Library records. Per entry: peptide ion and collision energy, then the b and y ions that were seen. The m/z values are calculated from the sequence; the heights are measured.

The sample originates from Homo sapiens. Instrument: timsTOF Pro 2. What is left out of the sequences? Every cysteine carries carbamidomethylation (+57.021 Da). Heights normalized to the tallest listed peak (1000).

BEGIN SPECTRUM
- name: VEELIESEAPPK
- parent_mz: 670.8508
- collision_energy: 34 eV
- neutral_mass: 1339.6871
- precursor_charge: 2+
229.118 (345) (b2+);
341.218 (841) (y3+);
358.161 (600) (b3+);
412.255 (317) (y4+);
471.245 (269) (b4+);
584.329 (234) (b5+);
628.330 (214) (y6+);
757.373 (1000) (y7+);
870.457 (524) (y8+);
929.446 (76) (b8+);
983.541 (255) (y9+);
1112.583 (372) (y10+)
END SPECTRUM

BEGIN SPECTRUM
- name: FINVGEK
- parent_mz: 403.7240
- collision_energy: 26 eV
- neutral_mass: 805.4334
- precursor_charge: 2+
261.160 (1000) (b2+);
276.155 (612) (y2+);
333.177 (531) (y3+);
375.203 (296) (b3+);
432.245 (673) (y4+);
546.288 (633) (y5+);
659.372 (398) (y6+)
END SPECTRUM

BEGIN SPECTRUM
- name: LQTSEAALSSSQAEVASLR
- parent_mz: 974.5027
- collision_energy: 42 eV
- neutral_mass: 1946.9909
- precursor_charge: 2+
242.150 (656) (b2+);
288.203 (453) (y2+);
343.198 (547) (b3+);
375.235 (828) (y3+);
430.230 (703) (b4+);
446.272 (812) (y4+);
545.341 (1000) (y5+);
559.272 (578) (b5+);
630.309 (516) (b6+);
674.383 (531) (y6+);
701.346 (406) (b7+);
745.420 (594) (y7+);
814.430 (594) (b8+);
873.479 (172) (y8+);
901.463 (344) (b9+);
960.511 (422) (y9+);
988.495 (422) (b10+);
1047.543 (609) (y10+);
1075.527 (156) (b11+);
1134.575 (562) (y11+);
1247.659 (484) (y12+)
END SPECTRUM

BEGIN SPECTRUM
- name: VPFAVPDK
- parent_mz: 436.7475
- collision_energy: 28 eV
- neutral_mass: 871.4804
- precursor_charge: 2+
359.193 (930) (y3+);
458.261 (1000) (y4+);
529.298 (684) (y5+);
676.366 (702) (y6+);
773.419 (386) (y7+)
END SPECTRUM